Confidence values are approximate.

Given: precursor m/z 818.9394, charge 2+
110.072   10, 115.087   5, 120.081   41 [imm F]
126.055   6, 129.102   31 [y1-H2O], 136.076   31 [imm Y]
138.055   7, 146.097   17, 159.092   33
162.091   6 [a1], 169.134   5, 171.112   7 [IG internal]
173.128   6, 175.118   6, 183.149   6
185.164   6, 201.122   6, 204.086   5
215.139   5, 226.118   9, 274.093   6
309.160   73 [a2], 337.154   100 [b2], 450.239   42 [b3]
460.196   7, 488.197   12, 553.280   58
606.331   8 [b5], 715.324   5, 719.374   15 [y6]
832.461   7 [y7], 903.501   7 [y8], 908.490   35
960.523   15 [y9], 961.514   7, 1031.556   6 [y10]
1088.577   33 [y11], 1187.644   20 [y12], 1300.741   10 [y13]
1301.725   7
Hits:
  [Delta:H(2)C(2)]-YFLVGAGAIGC[Carbamidomethyl]ELLK - highly likely
Matched intensity: 63%; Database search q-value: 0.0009; Protein: Ubiquitin-like modifier-activating enzyme 1 (UBA1, P22314); Species: Homo sapiens

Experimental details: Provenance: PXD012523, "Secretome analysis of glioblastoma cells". Derived from Homo sapiens. The sample: strain: LN308 glioblastoma cell line; material: conditioned medium (secretome); medium: serum-free DMEM; extract: ethanol-precipitated proteins, tryptic digest. Proteins were subjected to digestion with trypsin. These are HCD spectra acquired on Q Exactive.